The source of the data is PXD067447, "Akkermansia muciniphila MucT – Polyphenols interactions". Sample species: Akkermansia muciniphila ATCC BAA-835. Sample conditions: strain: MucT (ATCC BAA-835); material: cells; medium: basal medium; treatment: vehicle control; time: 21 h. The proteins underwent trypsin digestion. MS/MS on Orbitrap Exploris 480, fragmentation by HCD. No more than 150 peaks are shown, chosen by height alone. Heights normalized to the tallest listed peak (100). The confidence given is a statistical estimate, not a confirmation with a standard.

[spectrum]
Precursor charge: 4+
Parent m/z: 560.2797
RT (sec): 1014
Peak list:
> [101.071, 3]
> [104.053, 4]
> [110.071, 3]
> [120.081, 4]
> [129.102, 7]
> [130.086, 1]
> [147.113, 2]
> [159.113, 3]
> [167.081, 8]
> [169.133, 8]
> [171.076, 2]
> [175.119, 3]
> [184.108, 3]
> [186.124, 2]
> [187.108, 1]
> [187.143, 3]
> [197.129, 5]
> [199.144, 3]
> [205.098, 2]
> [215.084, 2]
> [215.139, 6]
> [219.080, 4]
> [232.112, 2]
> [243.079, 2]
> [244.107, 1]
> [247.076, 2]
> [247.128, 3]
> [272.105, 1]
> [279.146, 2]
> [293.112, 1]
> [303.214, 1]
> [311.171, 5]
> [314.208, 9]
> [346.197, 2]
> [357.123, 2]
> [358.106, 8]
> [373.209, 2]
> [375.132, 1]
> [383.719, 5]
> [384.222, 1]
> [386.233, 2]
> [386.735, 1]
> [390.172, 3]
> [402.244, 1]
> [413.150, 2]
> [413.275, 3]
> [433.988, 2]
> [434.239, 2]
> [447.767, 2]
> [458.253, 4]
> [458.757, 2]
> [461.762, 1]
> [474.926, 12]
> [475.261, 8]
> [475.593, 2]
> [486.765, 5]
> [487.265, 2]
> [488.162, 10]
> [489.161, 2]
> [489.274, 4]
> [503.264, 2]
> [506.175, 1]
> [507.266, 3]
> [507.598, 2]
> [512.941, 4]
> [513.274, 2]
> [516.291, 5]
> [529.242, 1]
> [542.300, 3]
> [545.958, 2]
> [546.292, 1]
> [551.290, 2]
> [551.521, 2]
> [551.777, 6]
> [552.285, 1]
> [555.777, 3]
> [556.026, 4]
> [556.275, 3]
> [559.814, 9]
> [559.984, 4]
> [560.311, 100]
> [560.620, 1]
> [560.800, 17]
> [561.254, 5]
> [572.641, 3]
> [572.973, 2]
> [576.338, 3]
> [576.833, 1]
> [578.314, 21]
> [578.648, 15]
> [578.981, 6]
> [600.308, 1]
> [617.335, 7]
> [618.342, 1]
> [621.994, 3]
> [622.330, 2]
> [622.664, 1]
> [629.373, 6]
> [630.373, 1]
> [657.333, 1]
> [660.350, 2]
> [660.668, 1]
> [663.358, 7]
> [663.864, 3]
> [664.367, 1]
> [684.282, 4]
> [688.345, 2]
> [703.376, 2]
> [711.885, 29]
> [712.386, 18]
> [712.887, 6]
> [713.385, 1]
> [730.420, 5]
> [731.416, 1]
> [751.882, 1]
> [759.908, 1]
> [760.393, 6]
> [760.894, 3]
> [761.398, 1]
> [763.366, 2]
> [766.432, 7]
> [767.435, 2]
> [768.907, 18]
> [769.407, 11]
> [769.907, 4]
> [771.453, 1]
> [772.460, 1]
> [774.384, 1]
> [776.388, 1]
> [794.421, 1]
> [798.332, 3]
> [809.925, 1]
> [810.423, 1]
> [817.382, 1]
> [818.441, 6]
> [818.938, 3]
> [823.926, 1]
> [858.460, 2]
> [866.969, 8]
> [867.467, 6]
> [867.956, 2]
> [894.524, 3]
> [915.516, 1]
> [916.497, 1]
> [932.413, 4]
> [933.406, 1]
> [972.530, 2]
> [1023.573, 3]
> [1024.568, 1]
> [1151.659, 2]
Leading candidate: QMDMPVNPC(pam)KEKHLNNIR (prob. 90%)
PTMs: propionamide on C9
Formula: C93H156N30O28S3
Monoisotopic mass: 2237.0867 Da
Bonds covered: 14 of 17
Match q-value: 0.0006
From protein: Large ribosomal subunit assembly factor BipA (bipA, B2UQ24)
Location: 535-552
Organism: Akkermansia muciniphila
Neutral mass: 2237.090 Da
Order not fixed by the main ion series: Q1-D3, N16-I17
Fragment assignments: a1 (101.07); immonium M (104.05); immonium H (110.07); int(PV-CO) (169.13); y1 (175.12); int(PV) (197.13); int(MD-CO) (219.08); a2 (232.11); b2-NH3 (243.08); int(MD) (247.08); int(PC(pam)) (272.11); int(PVN) (311.17); b3-H2O (357.12); b3-NH3 (358.11); b3 (375.13); y6++ (383.72); y6++ 13C (384.22); y3 (402.24); y7++ (447.77); y11+++ (474.93); y11+++ 13C (475.26); y11+++ 13C2 (475.59); b4-H2O (488.16); b4-H2O 13C (489.16); b4 (506.18); y12+++ (512.94); y12+++ 13C (513.27); y4 (516.29); int(PC(pam)KE) (529.24); y13+++ (545.96); y13+++ 13C (546.29); prec-H2O++++ (555.78); prec-NH3++++ (556.03); prec-NH3++++ 13C (556.28); y9++ (576.34); y14+++ (578.31); y14+++ 13C (578.65); y14+++ 13C2 (578.98); y15+++ (621.99); y15+++ 13C (622.33); y15+++ 13C2 (622.66); y5 (629.37); y5 13C (630.37); y10++ (663.36); y10++ 13C (663.86); y10++ 13C2 (664.37); b6-H2O (684.28); y11-NH3++ (703.38); y11++ (711.89); y11++ 13C (712.39); y11++ 13C2 (712.89); y11++ 13C3 (713.39); y12-H2O++ (759.91); y12-NH3++ (760.39); y12-NH3++ 13C (760.89); y12-NH3++ 13C2 (761.40); y6 (766.43); y6 13C (767.44); y12++ (768.91); y12++ 13C (769.41); y12++ 13C2 (769.91); b7-H2O (798.33); y13-NH3++ (809.93); y13-NH3++ 13C (810.42); y13++ (818.44); y13++ 13C (818.94); y14-NH3++ (858.46); y14++ (866.97); y14++ 13C (867.47); y7 (894.52); y8 (1023.57); y8 13C (1024.57); y9 (1151.66)